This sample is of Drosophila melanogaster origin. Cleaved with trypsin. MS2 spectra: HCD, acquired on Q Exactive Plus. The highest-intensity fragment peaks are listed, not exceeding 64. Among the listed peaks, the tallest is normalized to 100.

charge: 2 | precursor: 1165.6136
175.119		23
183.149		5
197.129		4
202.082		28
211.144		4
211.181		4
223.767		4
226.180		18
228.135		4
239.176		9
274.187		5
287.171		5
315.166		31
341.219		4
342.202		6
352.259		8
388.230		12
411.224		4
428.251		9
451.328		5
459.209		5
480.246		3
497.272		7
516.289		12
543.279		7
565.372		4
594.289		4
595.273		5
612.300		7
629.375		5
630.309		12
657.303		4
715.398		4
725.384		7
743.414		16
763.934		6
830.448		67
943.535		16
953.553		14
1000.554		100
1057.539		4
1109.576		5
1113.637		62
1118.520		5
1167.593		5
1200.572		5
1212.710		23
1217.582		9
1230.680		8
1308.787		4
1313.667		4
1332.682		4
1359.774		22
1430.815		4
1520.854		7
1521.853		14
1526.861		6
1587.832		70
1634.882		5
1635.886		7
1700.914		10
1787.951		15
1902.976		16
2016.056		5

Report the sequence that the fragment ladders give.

The precursor at m/z 1165.6136, charge 2+, has a neutral mass of 2329.213 Da.

y ladder from the C-terminus, baseline water + proton = 19.018:
y1 175.119: +156.101 = R
y2 274.187: +99.068 = V
y3 388.230: +114.043 = N
y4 516.289: +128.059 = Q
y5 629.375: +113.086 = L/I
y6 743.414: +114.039 = N
y7 830.448: +87.034 = S
y8 943.535: +113.087 = L/I
y9 1000.554: +57.019 = G
y10 1113.637: +113.083 = L/I
y11 1212.710: +99.073 = V
y12 1359.774: +147.064 = F
y14 1700.914: +341.140 = tentatively C(+125.05) + L/I, order unknown
y15 1787.951: +87.037 = S
y16 1902.976: +115.025 = D
y17 2016.056: +113.080 = L/I
From: last y ion; to: whole peptide (MH+); difference: 314.16 = tentatively K + W, order unknown

With a proton (1.007) as the starting point, the b ladder from the N-terminus reads:
b2 202.082: +201.075 = tentatively N + S, order unknown
b3 315.166: +113.084 = L/I
b4 428.251: +113.085 = L/I
b5 543.279: +115.028 = D
b6 630.309: +87.030 = S
b? 1118.520: +488.211 = a gap that this step does not resolve
b? 1217.582: +99.062 = V

The steps fix [201.075 Da]LLDS[341.140 Da]FVLGLSNLQNVR, where a mass stands for residues that they leave open. Read L as L or I.

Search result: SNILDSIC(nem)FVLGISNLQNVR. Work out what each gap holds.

201.075: SN, 201.075 by calculation
341.140: IC(nem), 341.141 by calculation
The whole peptide comes to 2329.210 Da, against 2329.213 measured.

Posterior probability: 99%
Peak identities:
175.119  y1
274.187  y2
388.230  y3
516.289  y4
629.375  y5
743.414  y6
830.448  y7
943.535  y8
1000.554  y9
1113.637  y10
1212.710  y11
1359.774  y12
1700.914  y14
1787.951  y15
1902.976  y16
2016.056  y17
202.082  b2
315.166  b3
428.251  b4
543.279  b5
630.309  b6
1118.520  b9
1217.582  b10
411.224  b4-NH3
612.300  b6-H2O
725.384  b7-H2O
1200.572  b10-NH3
287.171  a3
228.135  internal NI
341.219  internal NIL
342.202  internal ILD